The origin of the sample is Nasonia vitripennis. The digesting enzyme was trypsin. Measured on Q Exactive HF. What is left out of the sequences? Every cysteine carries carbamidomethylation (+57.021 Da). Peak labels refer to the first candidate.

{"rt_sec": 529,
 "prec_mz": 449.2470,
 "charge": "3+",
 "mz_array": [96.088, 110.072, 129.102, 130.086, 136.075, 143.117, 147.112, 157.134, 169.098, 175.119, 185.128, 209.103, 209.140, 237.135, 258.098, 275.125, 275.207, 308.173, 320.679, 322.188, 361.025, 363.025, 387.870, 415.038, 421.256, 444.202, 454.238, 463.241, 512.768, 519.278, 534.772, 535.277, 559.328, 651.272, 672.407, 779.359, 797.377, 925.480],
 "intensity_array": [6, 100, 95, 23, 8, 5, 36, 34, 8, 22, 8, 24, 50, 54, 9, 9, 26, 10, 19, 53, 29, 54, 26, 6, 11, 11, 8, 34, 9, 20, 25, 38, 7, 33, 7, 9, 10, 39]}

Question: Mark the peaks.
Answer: y(1) at 147.112 | y(2) at 275.207 | y(4) at 519.278 | y(8) at 925.480 | y(8)++ at 463.241 | y(9)++ at 512.768 | y(10)+++ at 387.870 | b(2) at 185.128 | b(3) at 322.188 | b(4) at 421.256 | y(1)-H2O at 129.102 | y(1)-NH3 at 130.086 | y(8)-H2O++ at 454.238 | a(2) at 157.134 | internal PA at 169.098 | internal AH at 209.103 | internal HV-CO at 209.140 | internal HV at 237.135 | internal AHV at 308.173 | internal PATHED at 651.272 | imm. H at 110.072

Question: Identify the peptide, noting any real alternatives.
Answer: LAHVPATHEDKK
Confidence: 99%
Next best: none